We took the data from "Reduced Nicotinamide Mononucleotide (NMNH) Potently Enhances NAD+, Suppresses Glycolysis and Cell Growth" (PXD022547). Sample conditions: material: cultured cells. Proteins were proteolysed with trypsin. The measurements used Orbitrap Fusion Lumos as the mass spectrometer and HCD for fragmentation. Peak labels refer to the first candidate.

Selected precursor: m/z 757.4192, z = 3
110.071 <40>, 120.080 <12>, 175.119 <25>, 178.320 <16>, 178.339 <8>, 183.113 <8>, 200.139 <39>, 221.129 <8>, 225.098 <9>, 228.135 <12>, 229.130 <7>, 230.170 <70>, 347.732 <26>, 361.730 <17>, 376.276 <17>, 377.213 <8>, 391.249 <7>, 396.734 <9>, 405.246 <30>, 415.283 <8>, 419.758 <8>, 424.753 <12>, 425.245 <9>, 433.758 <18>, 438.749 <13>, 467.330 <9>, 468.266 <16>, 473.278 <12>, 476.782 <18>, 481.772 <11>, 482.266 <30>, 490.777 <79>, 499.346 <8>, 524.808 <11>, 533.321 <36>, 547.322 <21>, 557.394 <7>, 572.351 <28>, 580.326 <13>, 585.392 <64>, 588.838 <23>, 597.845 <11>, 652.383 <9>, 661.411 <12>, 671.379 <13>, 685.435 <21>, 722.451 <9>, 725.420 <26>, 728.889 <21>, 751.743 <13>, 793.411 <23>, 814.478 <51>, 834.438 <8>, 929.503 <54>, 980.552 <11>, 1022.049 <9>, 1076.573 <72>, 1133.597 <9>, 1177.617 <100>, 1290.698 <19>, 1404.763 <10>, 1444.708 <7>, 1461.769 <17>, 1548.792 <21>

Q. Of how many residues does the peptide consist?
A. It has 18 residues.

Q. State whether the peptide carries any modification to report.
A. Yes. The peptide carries the following: a TMT 6/10/11-plex tag on K3.

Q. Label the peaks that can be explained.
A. 175.119 [y1] | 473.278 [y4] | 572.351 [y5] | 685.435 [y6] | 814.478 [y7] | 929.503 [y8] | 1076.573 [y9] | 1177.617 [y10] | 1290.698 [y11] | 1404.763 [y12] | 1461.769 [y13] | 1548.792 [y14] | 1022.049 [y16++] | 228.135 [b2] | 585.392 [b3] | 722.451 [b4] | 361.730 [b4++] | 405.246 [b5++] | 433.758 [b6++] | 980.552 [b7] | 490.777 [b7++] | 547.322 [b8++] | 597.845 [b9++] | 671.379 [b10++] | 728.889 [b11++] | 793.411 [b12++] | 229.130 [y2-NH3] | 834.438 [y15-H2O++] | 396.734 [b5-NH3++] | 424.753 [b6-H2O++] | 425.245 [b6-NH3++] | 481.772 [b7-H2O++] | 482.266 [b7-NH3++] | 588.838 [b9-H2O++] | 200.139 [a2] | 557.394 [a3] | 751.743 [prec-NH3+++] | 225.098 [int HS] | 110.071 [imm(H)] | 120.080 [imm(F)] | 230.170 [whole tag]

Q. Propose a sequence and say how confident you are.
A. NIK(+229.16)HSGNITFDEIVNIAR
Reliability: near certain

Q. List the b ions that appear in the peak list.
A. b2, b3, b4, b5, b6, b7, b8, b9, b10, b11 and b12.

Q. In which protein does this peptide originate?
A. Large ribosomal subunit protein uL11 (RPL12, P30050), residues 97 to 114.

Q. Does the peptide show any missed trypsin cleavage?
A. 1 missed: after K3.

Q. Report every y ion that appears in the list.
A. y1, y4, y5, y6, y7, y8, y9, y10, y11, y12, y13, y14 and y16.